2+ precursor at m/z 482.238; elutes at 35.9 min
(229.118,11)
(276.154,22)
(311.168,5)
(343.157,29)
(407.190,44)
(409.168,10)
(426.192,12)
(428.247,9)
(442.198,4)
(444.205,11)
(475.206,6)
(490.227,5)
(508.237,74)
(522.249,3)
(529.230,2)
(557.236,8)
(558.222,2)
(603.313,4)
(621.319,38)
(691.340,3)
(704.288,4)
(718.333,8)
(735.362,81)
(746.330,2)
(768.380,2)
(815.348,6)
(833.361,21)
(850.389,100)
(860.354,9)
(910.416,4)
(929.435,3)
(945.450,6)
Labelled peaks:
276.154 → y2 +EK
407.190 → y3 +M
508.237 → y4 +T
621.319 → y5 +L
311.168 → y5^2+
735.362 → y6 +N
850.389 → y7 +D
229.118 → b2 +LD
343.157 → b3 +N
490.227 → y4-18
603.313 → y5-18
718.333 → y6-17
833.361 → y7-17
444.205 → int. DNLT
Sequence: LDNLTMEK (99%)
PTMs: none | Chemical formula: C40H70N10O15S | Monoisotopic mass: 962.4743 Da | Bond coverage: 6 of 7 | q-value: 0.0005 | Neutral mass: 962.461 Da | Peptide ends: one end was not made by the enzyme

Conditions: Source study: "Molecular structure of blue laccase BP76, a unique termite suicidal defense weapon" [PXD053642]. Biological source: Neocapritermes taracua. Sample details: material: purified blue laccase BP76 protein; extract: LysC and trypsin digest. The digesting enzyme was trypsin. Acquisition was done on timsTOF SCP.